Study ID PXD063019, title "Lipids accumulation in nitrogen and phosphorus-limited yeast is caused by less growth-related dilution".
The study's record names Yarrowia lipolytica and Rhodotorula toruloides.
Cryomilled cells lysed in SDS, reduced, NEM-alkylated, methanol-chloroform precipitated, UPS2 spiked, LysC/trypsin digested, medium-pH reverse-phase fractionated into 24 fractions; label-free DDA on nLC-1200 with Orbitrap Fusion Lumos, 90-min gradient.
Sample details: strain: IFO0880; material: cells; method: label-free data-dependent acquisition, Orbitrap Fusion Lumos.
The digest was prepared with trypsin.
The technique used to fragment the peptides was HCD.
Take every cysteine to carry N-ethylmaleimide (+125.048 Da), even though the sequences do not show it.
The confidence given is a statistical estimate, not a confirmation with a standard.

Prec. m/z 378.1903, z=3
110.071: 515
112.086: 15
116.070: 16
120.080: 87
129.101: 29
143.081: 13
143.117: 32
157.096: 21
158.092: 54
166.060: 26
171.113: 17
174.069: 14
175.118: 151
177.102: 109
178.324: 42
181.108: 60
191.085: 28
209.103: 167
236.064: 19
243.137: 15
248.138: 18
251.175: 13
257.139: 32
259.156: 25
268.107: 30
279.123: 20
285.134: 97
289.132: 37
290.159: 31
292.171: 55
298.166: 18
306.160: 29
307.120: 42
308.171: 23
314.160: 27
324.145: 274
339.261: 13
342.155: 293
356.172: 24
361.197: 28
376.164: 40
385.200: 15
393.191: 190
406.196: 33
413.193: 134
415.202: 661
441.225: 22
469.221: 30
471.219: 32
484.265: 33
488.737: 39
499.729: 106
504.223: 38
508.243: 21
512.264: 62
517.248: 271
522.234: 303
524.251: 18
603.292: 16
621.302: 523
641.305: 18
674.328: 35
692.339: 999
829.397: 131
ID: VGFHAVESMR 99%
Modified residues: none
Calculated mass: 1131.5495 Da
Matched intensity: 83%
Bonds covered: 9 of 9
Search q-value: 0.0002
Annotated peaks:
110.071: 515 [H immonium]
112.086: 15 [R-NH3 immonium]
116.070: 16 [?]
120.080: 87 [F immonium]
129.101: 29 [a2]
143.081: 13 [?]
143.117: 32 [AV-CO internal]
157.096: 21 [b2]
158.092: 54 [y1-NH3]
166.060: 26 [?]
171.113: 17 [AV internal]
174.069: 14 [?]
175.118: 151 [y1]
177.102: 109 [?]
178.324: 42 [?]
181.108: 60 [HA-CO internal]
191.085: 28 [?]
209.103: 167 [HA internal]
236.064: 19 [?]
243.137: 15 [?]
248.138: 18 [?]
251.175: 13 [?]
257.139: 32 [FH-CO internal]
259.156: 25 [?]
268.107: 30 [?]
279.123: 20 [?]
285.134: 97 [FH internal]
289.132: 37 [y2-NH3]
290.159: 31 [?]
292.171: 55 [?]
298.166: 18 [?]
306.160: 29 [y2]
307.120: 42 [?]
308.171: 23 [HAV internal]
314.160: 27 [?]
324.145: 274 [?]
339.261: 13 [?]
342.155: 293 [GFH internal]
356.172: 24 [FHA internal]
361.197: 28 [?]
376.164: 40 [y3-NH3]
385.200: 15 [?]
393.191: 190 [y3]
406.196: 33 [y7-H2O^2+]
413.193: 134 [GFHA internal]
415.202: 661 [y7^2+]
441.225: 22 [b4]
469.221: 30 [?]
471.219: 32 [?]
484.265: 33 [a5]
488.737: 39 [y8^2+]
499.729: 106 [?]
504.223: 38 [y4-H2O]
508.243: 21 [y9-H2O^2+]
512.264: 62 [b5]
517.248: 271 [y9^2+]
522.234: 303 [y4]
524.251: 18 [?]
603.292: 16 [y5-H2O]
621.302: 523 [y5]
641.305: 18 [?]
674.328: 35 [y6-H2O]
692.339: 999 [y6]
829.397: 131 [y7]